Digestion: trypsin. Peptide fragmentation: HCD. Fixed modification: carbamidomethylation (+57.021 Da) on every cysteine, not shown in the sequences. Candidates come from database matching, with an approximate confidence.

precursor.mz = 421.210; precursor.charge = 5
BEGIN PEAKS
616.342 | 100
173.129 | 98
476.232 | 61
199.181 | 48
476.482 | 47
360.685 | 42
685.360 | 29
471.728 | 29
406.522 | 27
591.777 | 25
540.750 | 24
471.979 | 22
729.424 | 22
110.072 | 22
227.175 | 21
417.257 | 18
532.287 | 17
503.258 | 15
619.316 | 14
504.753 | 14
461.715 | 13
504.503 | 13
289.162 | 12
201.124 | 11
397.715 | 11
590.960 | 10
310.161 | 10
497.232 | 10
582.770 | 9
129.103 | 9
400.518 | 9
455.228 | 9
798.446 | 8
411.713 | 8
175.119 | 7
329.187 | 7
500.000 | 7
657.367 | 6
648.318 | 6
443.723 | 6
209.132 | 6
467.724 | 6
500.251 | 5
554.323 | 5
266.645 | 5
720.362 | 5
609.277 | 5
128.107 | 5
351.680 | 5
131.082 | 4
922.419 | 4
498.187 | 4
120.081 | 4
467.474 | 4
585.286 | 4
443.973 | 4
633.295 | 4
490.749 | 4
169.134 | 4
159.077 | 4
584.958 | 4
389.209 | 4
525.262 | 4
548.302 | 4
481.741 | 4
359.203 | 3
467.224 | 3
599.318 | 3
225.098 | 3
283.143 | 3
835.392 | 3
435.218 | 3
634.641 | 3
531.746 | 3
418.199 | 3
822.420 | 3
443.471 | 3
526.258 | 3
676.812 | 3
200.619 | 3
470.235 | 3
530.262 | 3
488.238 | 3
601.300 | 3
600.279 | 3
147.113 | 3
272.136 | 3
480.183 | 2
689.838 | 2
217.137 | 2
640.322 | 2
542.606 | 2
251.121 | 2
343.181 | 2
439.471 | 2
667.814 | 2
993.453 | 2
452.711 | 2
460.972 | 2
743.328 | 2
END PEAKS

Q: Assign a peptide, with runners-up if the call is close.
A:
- SLMFRLHHSASDTSDKNR - 99%

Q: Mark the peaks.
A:
110.072	imm H
120.081	imm F
173.129	a2
175.119	y1
200.619	y3-17^2+
201.124	b2
209.132	y3^2+
266.645	y4^2+
272.136	y2-17
289.162	y2
310.161	y5^2+
351.680	y6-18^2+
360.685	y6^2+
406.522	y11^3+
417.257	y3
418.199	y7^2+
435.218	int. MFR
452.711	y8-18^2+
461.715	y8^2+
497.232	y9^2+
503.258	b8-17^2+
526.258	precursor^4+
531.746	y10-18^2+
532.287	y4
540.750	y10^2+
548.302	int. LMFR
554.323	int. FRLH
590.960	y15^3+
600.279	y11-18^2+
601.300	y5-18
609.277	y11^2+
619.316	y5
634.641	y16^3+
720.362	y6
835.392	y7
922.419	y8
993.453	y9

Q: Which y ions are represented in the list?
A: y1, y2, y3, y4, y5, y6, y7, y8, y9, y10, y11, y15 and y16.